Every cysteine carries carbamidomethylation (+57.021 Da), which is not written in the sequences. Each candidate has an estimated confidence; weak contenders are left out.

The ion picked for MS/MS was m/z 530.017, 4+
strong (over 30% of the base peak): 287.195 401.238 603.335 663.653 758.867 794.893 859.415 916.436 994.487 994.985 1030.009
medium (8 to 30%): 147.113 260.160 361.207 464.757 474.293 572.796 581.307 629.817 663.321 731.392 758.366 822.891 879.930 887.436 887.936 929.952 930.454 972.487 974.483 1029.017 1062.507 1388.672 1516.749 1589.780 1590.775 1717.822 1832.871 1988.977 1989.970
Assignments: y1 +K at 147.113, z2 +RK at 287.195, z3 +N at 401.238, z7++ at 464.757, z9++ +SE at 572.796, z10++ +N at 629.817, z12++ +QE at 758.366, z13++ +E at 822.891, z15++ +TL at 929.952, c2 +LE at 260.160, c3 +T at 361.207, c4 +L at 474.293, c5 +E at 603.335, c6 +Q at 731.392, c8 +EN at 974.483, c13++ at 794.893, c14 +E at 1717.822, c14++ at 859.415, c15++ +N at 916.436, c16++ +R at 994.487, c16+++ at 663.321, z11+H at 1388.672, c16+++ iso1 at 663.653, z12++ iso1 at 758.867, z15++ iso1 at 930.454, c16++ iso1 at 994.985
Possible sequences:
#1 LETLEQENSELERENRK (confidence 99%)
Mods: none; Formula: C86H145N27O35; Monoisotopic mass: 2116.0396 Da; Share of listed intensity explained: 79%; Bond coverage: 12 of 16; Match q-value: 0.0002; Source protein: Girdin (Ccdc88a, Q5SNZ0); Residues: 658-674; Taxon: Mus musculus; Measured neutral mass: 2116.039 Da

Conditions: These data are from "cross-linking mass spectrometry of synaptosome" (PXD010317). Biological source: Mus musculus. The sample: run type: fraction series; strain: C57BL/6; material: hippocampus; extract: synaptosome fraction; treatment: DSSO cross-linking; fraction: SCX fraction 18. The peptides result from digestion with trypsin. Run on LTQ Orbitrap Elite, fragmented with ETD.